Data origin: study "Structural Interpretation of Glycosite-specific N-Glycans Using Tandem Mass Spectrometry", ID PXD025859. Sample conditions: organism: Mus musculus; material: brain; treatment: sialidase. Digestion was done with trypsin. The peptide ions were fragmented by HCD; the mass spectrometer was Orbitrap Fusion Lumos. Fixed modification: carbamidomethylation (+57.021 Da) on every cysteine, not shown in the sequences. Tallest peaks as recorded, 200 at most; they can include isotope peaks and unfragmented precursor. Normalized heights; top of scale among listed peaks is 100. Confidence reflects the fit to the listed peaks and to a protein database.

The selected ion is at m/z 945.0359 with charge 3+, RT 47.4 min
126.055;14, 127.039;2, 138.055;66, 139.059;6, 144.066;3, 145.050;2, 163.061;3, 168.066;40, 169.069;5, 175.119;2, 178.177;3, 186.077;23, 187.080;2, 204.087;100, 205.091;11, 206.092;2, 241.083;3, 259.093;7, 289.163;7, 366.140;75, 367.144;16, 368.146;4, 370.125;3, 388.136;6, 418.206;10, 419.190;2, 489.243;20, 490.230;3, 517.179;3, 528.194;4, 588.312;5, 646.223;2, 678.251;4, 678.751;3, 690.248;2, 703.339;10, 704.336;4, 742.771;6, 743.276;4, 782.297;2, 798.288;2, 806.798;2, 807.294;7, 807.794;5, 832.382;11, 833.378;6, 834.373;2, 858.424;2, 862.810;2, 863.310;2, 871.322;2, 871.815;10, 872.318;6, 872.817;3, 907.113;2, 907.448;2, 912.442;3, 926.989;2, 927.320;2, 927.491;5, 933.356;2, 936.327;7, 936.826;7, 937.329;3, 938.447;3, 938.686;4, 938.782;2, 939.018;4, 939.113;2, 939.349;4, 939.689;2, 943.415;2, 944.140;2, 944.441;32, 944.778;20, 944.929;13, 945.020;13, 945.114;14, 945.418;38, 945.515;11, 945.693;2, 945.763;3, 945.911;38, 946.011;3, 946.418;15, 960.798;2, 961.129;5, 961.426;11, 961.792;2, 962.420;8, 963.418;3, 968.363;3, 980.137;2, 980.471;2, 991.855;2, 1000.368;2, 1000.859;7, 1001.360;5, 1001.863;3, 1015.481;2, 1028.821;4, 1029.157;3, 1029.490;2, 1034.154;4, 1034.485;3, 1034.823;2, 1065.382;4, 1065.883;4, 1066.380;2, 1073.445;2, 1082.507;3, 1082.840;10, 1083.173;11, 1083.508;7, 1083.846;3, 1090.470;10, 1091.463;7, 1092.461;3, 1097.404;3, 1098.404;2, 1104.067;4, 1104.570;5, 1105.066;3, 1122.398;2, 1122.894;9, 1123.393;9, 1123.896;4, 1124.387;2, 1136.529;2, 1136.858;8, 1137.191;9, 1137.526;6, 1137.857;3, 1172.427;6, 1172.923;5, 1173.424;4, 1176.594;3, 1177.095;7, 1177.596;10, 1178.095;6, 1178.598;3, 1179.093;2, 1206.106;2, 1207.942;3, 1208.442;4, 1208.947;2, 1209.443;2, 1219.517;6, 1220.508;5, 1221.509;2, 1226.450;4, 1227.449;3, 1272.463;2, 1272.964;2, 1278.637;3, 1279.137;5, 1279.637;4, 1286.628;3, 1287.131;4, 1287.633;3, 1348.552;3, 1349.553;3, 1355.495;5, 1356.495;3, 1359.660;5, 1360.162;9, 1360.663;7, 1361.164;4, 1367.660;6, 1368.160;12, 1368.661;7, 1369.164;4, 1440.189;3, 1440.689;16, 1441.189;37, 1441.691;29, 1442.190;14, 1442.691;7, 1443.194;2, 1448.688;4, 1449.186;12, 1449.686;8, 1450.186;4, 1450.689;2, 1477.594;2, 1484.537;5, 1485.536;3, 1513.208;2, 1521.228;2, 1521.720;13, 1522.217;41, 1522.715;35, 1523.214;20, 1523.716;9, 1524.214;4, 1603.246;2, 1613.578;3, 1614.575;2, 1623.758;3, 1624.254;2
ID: EEAHGEQ[Deamidated]GEEEEEEEEEEDVAENR selected as M+1
Match confidence: highly likely
PTMs: deamidation on Q7
Formula: C110H162N30O58
Calculated monoisotopic mass: 2831.0649 Da
Share of listed intensity explained: 22%
Bond coverage: 17 of 23
Neutral mass: 2832.086 Da (M+1 peak)
Peak assignments:
- 175.119: y_1
- 241.083: b_2-H2O
- 259.093: b_2
- 289.163: y_2
- 370.125: internal EEE-H2O
- 388.136: internal EEE
- 418.206: y_3
- 489.243: y_4
- 517.179: internal EEEE
- 588.312: y_5
- 678.251: b_12²⁺
- 678.751: b_12²⁺ 13C
- 703.339: y_6
- 704.336: y_6 13C
- 742.771: b_13²⁺
- 743.276: b_13²⁺ 13C
- 782.297: b_7
- 798.288: b_14-H2O²⁺
- 807.294: b_14²⁺
- 807.794: b_14²⁺ 13C
- 832.382: y_7
- 833.378: y_7 13C
- 862.810: b_15-H2O²⁺
- 863.310: b_15-H2O²⁺ 13C
- 871.815: b_15²⁺
- 872.318: b_15²⁺ 13C
- 872.817: b_15²⁺ 13C2
- 936.327: b_16²⁺
- 936.826: b_16²⁺ 13C
- 937.329: b_16²⁺ 13C2
- 943.415: y_8-H2O
- 961.426: y_8
- 968.363: b_9
- 991.855: b_17-H2O²⁺
- 1000.859: b_17²⁺
- 1001.360: b_17²⁺ 13C
- 1001.863: b_17²⁺ 13C2
- 1065.382: b_18²⁺
- 1065.883: b_18²⁺ 13C
- 1066.380: b_18²⁺ 13C2
- 1073.445: y_9-NH3
- 1090.470: y_9
- 1097.404: b_10
- 1098.404: b_10 13C
- 1122.894: b_19²⁺
- 1123.393: b_19²⁺ 13C
- 1123.896: b_19²⁺ 13C2
- 1124.387: b_19²⁺ 13C3
- 1172.427: b_20²⁺
- 1172.923: b_20²⁺ 13C
- 1173.424: b_20²⁺ 13C2
- 1207.942: b_21²⁺
- 1208.442: b_21²⁺ 13C
- 1208.947: b_21²⁺ 13C2
- 1209.443: b_21²⁺ 13C3
- 1219.517: y_10
- 1226.450: b_11
- 1227.449: b_11 13C
- 1272.463: b_22²⁺
- 1272.964: b_22²⁺ 13C
- 1348.552: y_11
- 1349.553: y_11 13C
- 1355.495: b_12
- 1356.495: b_12 13C
- 1477.594: y_12
- 1484.537: b_13
- 1485.536: b_13 13C
- 1613.578: b_14
- 1614.575: b_14 13C